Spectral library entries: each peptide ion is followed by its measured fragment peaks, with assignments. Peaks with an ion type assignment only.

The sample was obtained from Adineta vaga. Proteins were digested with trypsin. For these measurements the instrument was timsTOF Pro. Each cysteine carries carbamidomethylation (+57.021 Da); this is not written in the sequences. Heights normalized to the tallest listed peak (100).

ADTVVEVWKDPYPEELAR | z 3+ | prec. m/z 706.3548
288.116 4% = b3
341.184 4% = int(KDP)
357.693 17% = y6++
359.191 6% = a4
369.176 8% = b4-H2O
387.189 8% = b4
430.210 7% = int(WKD)
468.245 11% = b5-H2O
486.256 7% = b5
488.284 3% = y4
514.264 5% = int(VEVW)
527.259 2% = int(WKDP)
529.281 3% = int(VWKD)
609.310 6% = y10++
615.303 10% = b6
617.324 10% = y5
620.816 6% = b11++
686.368 3% = a7
702.354 19% = b12++
714.378 100% = b7
751.881 4% = y12++
816.409 29% = y13++
865.944 24% = y14++
866.439 29% = y14++ 13C
915.474 7% = y15++
915.979 14% = y15++ 13C
966.001 10% = y16++
974.496 29% = y8
1023.509 8% = y17++
1089.520 12% = y9
1143.571 6% = b10
Match confidence: secure, 99%

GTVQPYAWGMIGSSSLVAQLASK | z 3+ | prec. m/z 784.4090
234.145 6% = y2
305.178 5% = y3
332.163 6% = int(PYA)
368.194 11% = b4-H2O
384.225 6% = int(AQLA)
386.203 14% = b4
389.182 8% = int(QPY)
412.256 8% = int(LVAQ)
418.267 21% = y4
529.295 7% = y5-NH3
546.325 18% = y5
575.260 9% = int(PYAWG)
617.362 94% = y6
716.430 100% = y7
717.353 16% = b7
829.518 39% = y8
875.443 6% = a8
903.440 16% = b8
916.548 31% = y9
942.445 6% = b9-H2O
960.458 24% = b9
983.509 17% = y19++
1003.581 22% = y10
1090.610 19% = y11
1091.496 20% = b10
1129.632 5% = y12-H2O
1130.611 6% = y12-NH3
1147.629 33% = y12
1204.577 8% = b11
Match confidence: secure, 99%